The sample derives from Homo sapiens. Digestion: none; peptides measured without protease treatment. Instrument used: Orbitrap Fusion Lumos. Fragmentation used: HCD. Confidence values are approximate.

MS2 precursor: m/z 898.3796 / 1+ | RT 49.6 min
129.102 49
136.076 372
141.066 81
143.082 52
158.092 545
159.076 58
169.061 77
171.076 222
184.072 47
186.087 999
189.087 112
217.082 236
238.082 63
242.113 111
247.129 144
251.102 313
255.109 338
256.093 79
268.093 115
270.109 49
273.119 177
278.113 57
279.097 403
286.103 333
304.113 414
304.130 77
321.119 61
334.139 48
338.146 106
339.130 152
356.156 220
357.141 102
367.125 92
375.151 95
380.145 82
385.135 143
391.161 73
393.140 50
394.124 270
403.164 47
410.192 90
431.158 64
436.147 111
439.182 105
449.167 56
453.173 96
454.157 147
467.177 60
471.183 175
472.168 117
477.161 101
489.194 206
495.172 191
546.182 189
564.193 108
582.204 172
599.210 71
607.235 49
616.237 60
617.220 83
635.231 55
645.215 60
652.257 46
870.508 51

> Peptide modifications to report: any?
No, nothing to report.

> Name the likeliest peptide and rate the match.
NASTDYDL - secure, 99%

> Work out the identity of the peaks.
y2 at 247.129, y3 at 410.192, b2 at 186.087, b3 at 273.119, b5 at 489.194, b6 at 652.257, b4-H2O at 356.156, b4-NH3 at 357.141, b5-H2O at 471.183, b5-NH3 at 472.168, b6-NH3 at 635.231, a2 at 158.092, STD-H2O internal at 286.103, STD internal at 304.113, ASTD internal at 375.151, TDY internal at 380.145, DYD internal at 394.124, STDY internal at 467.177, TDYD internal at 495.172, Imm-Y at 136.076

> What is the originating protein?
Large ribosomal subunit protein uL3 (RPL3, P39023), residues 302 to 309.

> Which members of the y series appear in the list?
y2 and y3.

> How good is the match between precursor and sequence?
The calculated m/z is 898.3789, so the error is +0.8 ppm.

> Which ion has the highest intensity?
The signal at m/z 186.087 corresponds to b2, namely the first 2 residues (NA), charge 1+.